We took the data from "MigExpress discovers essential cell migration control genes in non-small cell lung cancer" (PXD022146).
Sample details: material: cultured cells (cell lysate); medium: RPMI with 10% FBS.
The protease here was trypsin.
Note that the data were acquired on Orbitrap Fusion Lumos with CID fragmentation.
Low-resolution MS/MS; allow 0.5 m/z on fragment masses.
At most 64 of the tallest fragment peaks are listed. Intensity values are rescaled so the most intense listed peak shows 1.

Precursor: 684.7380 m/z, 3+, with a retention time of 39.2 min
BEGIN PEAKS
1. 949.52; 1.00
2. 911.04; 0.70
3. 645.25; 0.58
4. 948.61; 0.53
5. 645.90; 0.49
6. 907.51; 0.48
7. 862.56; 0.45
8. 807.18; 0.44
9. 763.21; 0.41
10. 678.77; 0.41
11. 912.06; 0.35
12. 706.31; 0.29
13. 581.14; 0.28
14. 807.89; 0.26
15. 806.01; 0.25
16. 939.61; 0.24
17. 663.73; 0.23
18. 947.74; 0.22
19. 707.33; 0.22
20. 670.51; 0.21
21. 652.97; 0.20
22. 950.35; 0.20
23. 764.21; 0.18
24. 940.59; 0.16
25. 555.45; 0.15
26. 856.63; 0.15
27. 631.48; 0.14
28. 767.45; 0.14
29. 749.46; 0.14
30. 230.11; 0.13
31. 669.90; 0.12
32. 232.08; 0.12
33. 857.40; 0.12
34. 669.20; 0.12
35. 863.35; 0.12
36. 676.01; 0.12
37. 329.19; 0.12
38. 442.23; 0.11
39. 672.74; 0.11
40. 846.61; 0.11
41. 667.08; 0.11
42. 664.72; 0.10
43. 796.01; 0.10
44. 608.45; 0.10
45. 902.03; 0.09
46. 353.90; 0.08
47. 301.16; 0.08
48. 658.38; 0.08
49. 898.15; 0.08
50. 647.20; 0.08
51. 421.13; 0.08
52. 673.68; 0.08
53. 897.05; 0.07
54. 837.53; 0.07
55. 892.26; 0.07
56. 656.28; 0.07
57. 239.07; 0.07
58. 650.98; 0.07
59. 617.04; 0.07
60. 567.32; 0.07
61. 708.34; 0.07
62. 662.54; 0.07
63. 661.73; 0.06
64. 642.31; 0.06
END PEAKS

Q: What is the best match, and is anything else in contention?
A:
1) [+229.1629]-VILTFK[+229.1629]EPFGTEGR [99%]

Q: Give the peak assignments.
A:
y2: 232.08
a1: 301.16
b1: 329.19
b2: 442.23
b3: 555.45
b6^2: 581.14
b7^2: 645.25
b4: 656.28
prec-H2O^3: 678.77
y11^2: 749.46
y7: 763.21
y7 isotope: 764.21
b9^2: 767.45
b10^2: 796.01
y12^2: 806.01
b11-H2O^2: 837.53
b11^2: 846.61
y13^2: 862.56
y8: 892.26
b12-H2O^2: 902.03
b12^2: 911.04
b13^2: 939.61

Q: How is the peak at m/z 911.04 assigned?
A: The ion b12^2 accounts for m/z 911.04: the first 12 residues (VILTFKEPFGTE), charge 2+.